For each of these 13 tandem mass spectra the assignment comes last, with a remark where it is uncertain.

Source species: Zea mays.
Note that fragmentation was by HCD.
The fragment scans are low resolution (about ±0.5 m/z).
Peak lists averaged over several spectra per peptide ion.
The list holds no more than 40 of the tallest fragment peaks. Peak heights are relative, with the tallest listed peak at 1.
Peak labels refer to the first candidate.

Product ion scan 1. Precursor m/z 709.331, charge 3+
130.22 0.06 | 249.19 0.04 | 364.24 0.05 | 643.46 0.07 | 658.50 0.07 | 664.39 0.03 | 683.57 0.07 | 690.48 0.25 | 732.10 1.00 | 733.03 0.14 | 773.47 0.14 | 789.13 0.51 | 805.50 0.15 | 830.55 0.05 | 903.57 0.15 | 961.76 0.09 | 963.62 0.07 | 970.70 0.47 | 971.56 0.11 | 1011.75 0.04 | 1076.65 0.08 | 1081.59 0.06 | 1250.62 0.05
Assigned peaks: 690.48 y7 | 805.50 y8 +D | 1081.59 y10 +FE | 683.57 y12++ +QR | 732.10 y13++ +P | 789.13 y14++ +N | 970.70 y17++ +SEF | 664.39 b6 | 130.22 y1-NH3 | 961.76 y17-H2O++
Plausible peptides:
- DASEFNPQRFEDGISNATK (confidence 90%)
Modifications: none

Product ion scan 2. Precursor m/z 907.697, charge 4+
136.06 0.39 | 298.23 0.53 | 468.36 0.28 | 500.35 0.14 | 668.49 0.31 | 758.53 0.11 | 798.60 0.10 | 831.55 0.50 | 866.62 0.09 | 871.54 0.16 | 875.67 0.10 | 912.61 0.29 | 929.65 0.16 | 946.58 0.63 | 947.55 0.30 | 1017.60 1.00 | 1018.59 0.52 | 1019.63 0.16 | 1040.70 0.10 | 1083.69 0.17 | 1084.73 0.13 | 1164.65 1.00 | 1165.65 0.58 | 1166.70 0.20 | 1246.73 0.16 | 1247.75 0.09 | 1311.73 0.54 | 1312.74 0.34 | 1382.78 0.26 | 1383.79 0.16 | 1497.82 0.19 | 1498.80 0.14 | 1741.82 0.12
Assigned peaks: 468.36 y4 | 668.49 y6 +AE | 946.58 y8 +DY | 1017.60 y9 +A | 1164.65 y10 +F | 1311.73 y11 +F | 1382.78 y12 +A | 1497.82 y13 +D | 1741.82 y15 +DE | 298.23 b3 +ALL | 500.35 b5 +SD | 831.55 y7 or b8 | 871.54 y15++ or b23+++ | 136.06 immonium Y | 947.55 y8 M+1 | 1018.59 y9 M+1 | 1165.65 y10 M+1 | 1312.74 y11 M+1 | 1383.79 y12 M+1 | 1498.80 y13 M+1
Plausible peptides:
- ALLSDPSFRPLVDK(ac)YAADEDAFFADYAEAHLK (confidence 90%)
Modifications: acetylation on K14

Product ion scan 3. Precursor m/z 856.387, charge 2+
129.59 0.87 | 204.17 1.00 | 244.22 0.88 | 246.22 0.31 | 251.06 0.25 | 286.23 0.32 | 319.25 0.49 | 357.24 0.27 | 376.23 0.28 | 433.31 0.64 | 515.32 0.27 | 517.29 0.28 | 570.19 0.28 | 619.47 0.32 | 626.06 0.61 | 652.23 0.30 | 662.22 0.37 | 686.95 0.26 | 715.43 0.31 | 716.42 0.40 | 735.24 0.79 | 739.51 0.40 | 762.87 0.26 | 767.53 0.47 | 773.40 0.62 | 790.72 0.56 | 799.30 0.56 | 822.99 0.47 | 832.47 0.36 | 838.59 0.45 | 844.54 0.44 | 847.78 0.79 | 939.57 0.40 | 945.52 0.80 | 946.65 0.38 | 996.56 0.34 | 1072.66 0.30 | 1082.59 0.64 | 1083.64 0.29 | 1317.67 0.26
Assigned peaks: 204.17 y2 +GK | 319.25 y3 +N(deam) | 376.23 y4 +G | 433.31 y5 +G | 619.47 y6 +W | 716.42 y7 +P | 773.40 y8 +G | 844.54 y9 +A | 945.52 y10 +T | 1082.59 y11 +H | 735.24 y15++ | 799.30 y16++ +Q | 244.22 b2 +DQ | 517.29 b5 +SGE | 767.53 b7 +LH | 939.57 b9 +TA | 996.56 b10 +G | 847.78 p-H2O++ | 946.65 y10 M+1 | 1083.64 y11 M+1
Plausible peptides:
- DQSGELHTAGPWGGN(deam)GK (confidence 99%)
Modifications: deamidation on N15

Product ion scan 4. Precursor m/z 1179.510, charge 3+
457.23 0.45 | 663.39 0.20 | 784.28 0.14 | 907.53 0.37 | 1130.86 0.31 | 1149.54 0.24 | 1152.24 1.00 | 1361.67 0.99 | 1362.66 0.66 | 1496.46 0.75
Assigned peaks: 663.39 y7 | 907.53 y9 +DE | 1149.54 y11 +EL | 1361.67 y13 +PD | 1152.24 y22++ | 1496.46 y30++ | 457.23 b4-H2O | 1362.66 y13 M+1
Plausible peptides:
- ETEDASGDGTTAVAENESSKPVPDELDETGDAGDK (confidence 60%)

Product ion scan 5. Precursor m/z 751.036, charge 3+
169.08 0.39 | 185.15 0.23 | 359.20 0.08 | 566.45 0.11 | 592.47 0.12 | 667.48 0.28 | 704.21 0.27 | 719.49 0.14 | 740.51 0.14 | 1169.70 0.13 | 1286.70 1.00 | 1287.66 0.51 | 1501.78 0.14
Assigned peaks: 566.45 y4 | 667.48 y5 +T | 1286.70 y11 | 1501.78 y13 +SQ | 169.08 b2 +AP | 1287.66 y11 M+1
Plausible peptides:
- APSPSAPAASQPADQHATLMFR (confidence 60%)

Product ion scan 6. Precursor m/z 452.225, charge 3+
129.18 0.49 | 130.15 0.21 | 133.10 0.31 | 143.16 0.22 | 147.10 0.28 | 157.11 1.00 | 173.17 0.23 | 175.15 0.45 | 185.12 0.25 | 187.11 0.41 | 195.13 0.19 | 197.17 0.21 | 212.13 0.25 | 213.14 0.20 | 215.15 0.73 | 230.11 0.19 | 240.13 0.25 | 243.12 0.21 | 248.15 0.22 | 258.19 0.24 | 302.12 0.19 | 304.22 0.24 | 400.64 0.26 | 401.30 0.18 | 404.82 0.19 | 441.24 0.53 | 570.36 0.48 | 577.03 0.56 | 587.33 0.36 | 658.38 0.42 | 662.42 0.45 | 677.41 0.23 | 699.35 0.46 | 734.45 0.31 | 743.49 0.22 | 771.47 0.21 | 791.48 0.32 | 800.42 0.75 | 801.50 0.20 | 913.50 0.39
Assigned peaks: 175.15 y1 +R | 304.22 y2 +E | 441.24 y3 +H | 570.36 y4 +E | 699.35 y5 +E | 800.42 y6 +T | 400.64 y6++ | 913.50 y7 +L | 185.12 b2 +AL | 157.11 y1-H2O or a2 | 801.50 y6 M+1
Plausible peptides:
- ALQELTEEHER (confidence 99%)
Modifications: none

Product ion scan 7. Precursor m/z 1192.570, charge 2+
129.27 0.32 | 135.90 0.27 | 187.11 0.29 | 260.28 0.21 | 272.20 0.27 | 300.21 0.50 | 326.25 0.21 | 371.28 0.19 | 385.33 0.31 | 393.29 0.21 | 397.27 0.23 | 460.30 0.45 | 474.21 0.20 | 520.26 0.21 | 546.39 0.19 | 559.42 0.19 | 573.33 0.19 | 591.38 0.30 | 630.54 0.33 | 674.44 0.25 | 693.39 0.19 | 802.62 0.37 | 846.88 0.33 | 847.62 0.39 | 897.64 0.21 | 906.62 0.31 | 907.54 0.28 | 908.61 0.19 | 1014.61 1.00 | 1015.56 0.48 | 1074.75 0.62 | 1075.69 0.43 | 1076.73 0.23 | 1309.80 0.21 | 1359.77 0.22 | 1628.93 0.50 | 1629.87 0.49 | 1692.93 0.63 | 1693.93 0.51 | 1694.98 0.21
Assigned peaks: 260.28 y2 +LK | 460.30 y4 +AE | 559.42 y5 +V | 630.54 y6 +A | 802.62 y8 +AT | 1014.61 y10 +PD | 1692.93 y16 | 846.88 y16++ | 897.64 y17++ +T | 187.11 b2 +DA | 300.21 b3 +L | 520.26 b5 +YG | 591.38 b6 +A | 129.27 y1-H2O | 371.28 y3-H2O | 573.33 b6-H2O | 674.44 b7-H2O | 272.20 a3 | 135.90 immonium Y | 1015.56 y10 M+1 | 1693.93 y16 M+1
Plausible peptides:
- DALYGATPTADFM(ox)PDATAVAELK (confidence 99%)
Modifications: oxidation on M13

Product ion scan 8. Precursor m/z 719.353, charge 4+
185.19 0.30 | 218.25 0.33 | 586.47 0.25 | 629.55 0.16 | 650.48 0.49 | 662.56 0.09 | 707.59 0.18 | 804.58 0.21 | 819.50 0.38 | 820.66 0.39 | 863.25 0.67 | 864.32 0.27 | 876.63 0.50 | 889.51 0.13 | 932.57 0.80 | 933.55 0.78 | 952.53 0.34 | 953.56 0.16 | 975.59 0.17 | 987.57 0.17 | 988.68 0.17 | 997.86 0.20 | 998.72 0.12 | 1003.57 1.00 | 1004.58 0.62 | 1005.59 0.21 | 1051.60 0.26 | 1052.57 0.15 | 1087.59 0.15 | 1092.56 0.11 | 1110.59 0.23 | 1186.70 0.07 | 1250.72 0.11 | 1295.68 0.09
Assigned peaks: 218.25 y2 +AK | 650.48 y6 | 952.53 y9 +AC(cam)A | 1051.60 y10 +V | 185.19 b2 +AL | 932.57 b8 | 1003.57 b9 +A | 997.86 b19++ | 586.47 b5-NH3 | 975.59 a9 | 863.25 y17++ or b16++ | 953.56 y9 M+1 | 1004.58 b9 M+1 | 1052.57 y10 M+1
Plausible peptides:
- ALFDRAEEAFGSPPHVVVAC(cam)AGIM(ox)DAK (confidence 90%)
Modifications: carbamidomethylation on C20 and oxidation on M24

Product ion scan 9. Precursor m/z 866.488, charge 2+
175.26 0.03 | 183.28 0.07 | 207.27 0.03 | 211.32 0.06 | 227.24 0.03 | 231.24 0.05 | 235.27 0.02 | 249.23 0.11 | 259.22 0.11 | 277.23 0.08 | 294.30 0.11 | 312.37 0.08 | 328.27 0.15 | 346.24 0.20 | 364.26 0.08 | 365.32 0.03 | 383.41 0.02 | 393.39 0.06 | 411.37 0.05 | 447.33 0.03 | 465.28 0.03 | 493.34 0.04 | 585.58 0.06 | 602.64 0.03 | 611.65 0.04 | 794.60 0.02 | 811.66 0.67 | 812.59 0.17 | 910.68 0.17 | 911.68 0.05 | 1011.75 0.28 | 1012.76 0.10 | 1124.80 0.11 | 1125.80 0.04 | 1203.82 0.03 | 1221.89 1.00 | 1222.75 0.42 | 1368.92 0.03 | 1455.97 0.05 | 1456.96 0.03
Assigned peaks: 175.26 y1 +R | 585.58 y5 | 811.66 y7 +PE | 910.68 y8 +V | 1011.75 y9 +T | 1124.80 y10 +L | 1221.89 y11 +P | 611.65 y11++ | 1368.92 y12 +F | 1455.97 y13 +S | 277.23 b2 +EF | 364.26 b3 +S | 383.41 y3-H2O | 1203.82 y11-H2O | 602.64 y11-H2O++ | 259.22 b2-H2O | 346.24 b3-H2O | 493.34 b4-H2O | 249.23 a2 | 812.59 y7 M+1 | 911.68 y8 M+1 | 1012.76 y9 M+1 | 1125.80 y10 M+1 | 1222.75 y11 M+1 | 1456.96 y13 M+1
Plausible peptides:
- EFSFPLTVPELALLR (confidence 99%)
Modifications: none

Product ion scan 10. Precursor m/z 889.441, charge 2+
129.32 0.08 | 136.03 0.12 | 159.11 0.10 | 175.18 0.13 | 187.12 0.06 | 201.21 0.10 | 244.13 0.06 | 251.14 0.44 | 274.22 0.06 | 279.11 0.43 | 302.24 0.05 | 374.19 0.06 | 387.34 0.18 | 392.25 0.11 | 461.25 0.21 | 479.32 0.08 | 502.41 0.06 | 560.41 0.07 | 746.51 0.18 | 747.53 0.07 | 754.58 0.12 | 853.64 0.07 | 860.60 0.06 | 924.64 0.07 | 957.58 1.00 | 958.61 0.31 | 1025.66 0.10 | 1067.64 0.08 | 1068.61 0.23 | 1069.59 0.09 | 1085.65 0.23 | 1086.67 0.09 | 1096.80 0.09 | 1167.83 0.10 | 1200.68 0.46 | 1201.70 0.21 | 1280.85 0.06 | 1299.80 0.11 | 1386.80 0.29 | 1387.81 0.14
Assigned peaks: 175.18 y1 +R | 274.22 y2 +V | 387.34 y3 +L | 502.41 y4 +D | 746.51 y6 +PF | 860.60 y7 +N | 957.58 y8 +P | 1085.65 y9 +Q | 1200.68 y10 +D | 1299.80 y11 +V | 1386.80 y12 +S | 279.11 b2 +DY | 392.25 b3 +I | 479.32 b4 +S | 1067.64 y9-H2O | 1068.61 y9-NH3 | 374.19 b3-H2O | 461.25 b4-H2O | 560.41 b5-H2O | 251.14 a2 | 136.03 immonium Y | 747.53 y6 M+1 | 958.61 y8 M+1 | 1069.59 y9-NH3 M+1 | 1086.67 y9 M+1 | 1201.70 y10 M+1 | 1387.81 y12 M+1
Plausible peptides:
- DYISVDQPNPFDLVR (confidence 99%)
Modifications: none

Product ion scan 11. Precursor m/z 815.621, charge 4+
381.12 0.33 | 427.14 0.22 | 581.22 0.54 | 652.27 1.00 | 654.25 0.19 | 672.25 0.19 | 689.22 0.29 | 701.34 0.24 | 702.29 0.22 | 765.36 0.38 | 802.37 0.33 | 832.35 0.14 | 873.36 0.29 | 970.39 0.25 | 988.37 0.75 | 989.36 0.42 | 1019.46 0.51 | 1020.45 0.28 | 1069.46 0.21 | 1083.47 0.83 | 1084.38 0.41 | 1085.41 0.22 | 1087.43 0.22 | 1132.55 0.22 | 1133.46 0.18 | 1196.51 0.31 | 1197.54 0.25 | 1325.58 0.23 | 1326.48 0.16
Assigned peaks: 381.12 y3 +M(ox)SK | 581.22 y5 +EA | 652.27 y6 +A | 765.36 y7 +I | 1083.47 y10 +GNM(ox) | 1196.51 y11 +I | 1325.58 y12 +E | 689.22 b6 | 802.37 b7 +L | 873.36 b8 +A | 988.37 b9 +D | 1087.43 b10 +V | 672.25 b6-NH3 | 970.39 b9-H2O | 1069.46 b10-H2O | 989.36 b9 M+1 | 1084.38 y10 M+1 | 1197.54 y11 M+1 | 1326.48 y12 M+1
Plausible peptides:
- EVEDSELADVAAVSAGNNYEIGNM(ox)IAEAM(ox)SK (confidence 90%)
Modifications: oxidation on M24 and oxidation on M29

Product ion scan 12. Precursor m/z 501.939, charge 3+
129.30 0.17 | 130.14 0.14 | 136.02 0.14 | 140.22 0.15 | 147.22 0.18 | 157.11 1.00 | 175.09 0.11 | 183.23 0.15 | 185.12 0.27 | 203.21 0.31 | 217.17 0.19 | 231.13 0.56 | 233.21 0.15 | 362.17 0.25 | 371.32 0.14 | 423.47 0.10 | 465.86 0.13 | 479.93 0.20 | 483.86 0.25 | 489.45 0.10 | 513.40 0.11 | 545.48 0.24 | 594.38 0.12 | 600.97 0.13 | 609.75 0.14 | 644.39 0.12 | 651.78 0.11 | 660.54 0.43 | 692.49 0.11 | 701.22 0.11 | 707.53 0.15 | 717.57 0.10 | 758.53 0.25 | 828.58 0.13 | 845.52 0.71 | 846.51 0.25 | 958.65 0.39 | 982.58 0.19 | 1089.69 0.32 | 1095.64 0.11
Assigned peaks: 147.22 y1 +K | 513.40 y4 +RPI | 644.39 y5 +M | 758.53 y6 +N | 845.52 y7 +S | 423.47 y7++ | 958.65 y8 +L | 479.93 y8++ | 1089.69 y9 +M | 545.48 y9++ | 609.75 y10++ +E | 660.54 y11++ +T | 185.12 b2 +AI | 600.97 y10-H2O++ | 157.11 a2 | 846.51 y7 M+1
Plausible peptides:
- AITEMLSNMRPIK (confidence 99%)
Modifications: none

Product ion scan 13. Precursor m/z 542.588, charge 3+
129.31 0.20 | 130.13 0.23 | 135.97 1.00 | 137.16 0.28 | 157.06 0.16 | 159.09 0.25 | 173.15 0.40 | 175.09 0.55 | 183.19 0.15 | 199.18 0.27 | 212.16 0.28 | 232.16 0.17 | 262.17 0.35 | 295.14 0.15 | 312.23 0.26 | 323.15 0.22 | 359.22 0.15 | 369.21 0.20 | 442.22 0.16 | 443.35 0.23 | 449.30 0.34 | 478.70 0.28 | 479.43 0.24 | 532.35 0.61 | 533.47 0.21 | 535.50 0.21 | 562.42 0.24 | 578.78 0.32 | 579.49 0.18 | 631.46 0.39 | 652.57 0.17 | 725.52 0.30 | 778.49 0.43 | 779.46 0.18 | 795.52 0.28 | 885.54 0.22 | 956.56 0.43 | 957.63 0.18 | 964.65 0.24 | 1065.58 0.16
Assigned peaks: 232.16 y2 +GR | 369.21 y3 +H | 532.35 y4 +Y | 631.46 y5 +V | 778.49 y6 +F | 964.65 y7 +W | 1065.58 y8 +T | 443.35 y10+++ +NF | 175.09 y1 or a2 | 135.97 immonium Y | 159.09 immonium W | 779.46 y6 M+1
Plausible peptides:
- DSPNFTWFVYHGR (confidence 99%)
Modifications: none